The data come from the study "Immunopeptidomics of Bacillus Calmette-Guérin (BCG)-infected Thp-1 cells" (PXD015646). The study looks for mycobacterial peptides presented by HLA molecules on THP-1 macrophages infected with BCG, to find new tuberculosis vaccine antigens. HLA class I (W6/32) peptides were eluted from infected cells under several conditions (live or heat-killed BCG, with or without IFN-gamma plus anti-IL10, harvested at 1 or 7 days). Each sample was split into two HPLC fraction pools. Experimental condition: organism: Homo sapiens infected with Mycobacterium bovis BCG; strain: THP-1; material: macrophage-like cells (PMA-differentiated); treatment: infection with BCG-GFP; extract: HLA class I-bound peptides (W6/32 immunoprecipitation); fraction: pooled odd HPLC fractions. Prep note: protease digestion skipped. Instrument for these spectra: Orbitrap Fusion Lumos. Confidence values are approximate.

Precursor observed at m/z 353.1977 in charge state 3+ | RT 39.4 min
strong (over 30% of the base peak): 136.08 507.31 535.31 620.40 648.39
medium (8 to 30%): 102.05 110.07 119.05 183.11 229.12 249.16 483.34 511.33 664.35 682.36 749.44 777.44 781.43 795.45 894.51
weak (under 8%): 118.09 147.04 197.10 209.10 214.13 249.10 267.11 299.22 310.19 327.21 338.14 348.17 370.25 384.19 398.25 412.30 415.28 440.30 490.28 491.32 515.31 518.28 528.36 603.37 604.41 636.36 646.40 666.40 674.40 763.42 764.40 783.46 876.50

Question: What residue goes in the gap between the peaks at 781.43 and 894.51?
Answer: The distance between the peaks is 113.08, which fits the residue mass of leucine or isoleucine (L/I), 113.08.

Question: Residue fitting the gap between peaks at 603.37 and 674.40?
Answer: Measured gap 71.03 versus residue mass 71.04: a match to alanine (A).

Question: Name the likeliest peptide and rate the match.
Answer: YLGRLAHEV
Posterior probability: 99%

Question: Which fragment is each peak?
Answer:
118.09,y1
384.19,y3
781.43,y7
894.51,y8
603.37,b5
674.40,b6
229.12,y2-H2O
763.42,y7-H2O
764.40,y7-NH3
876.50,y8-H2O
249.16,a2
646.40,a6
327.21,int LGR
338.14,int AHE
398.25,int GRLA
440.30,int LGRL
102.05,immonium E
110.07,immonium H
136.08,immonium Y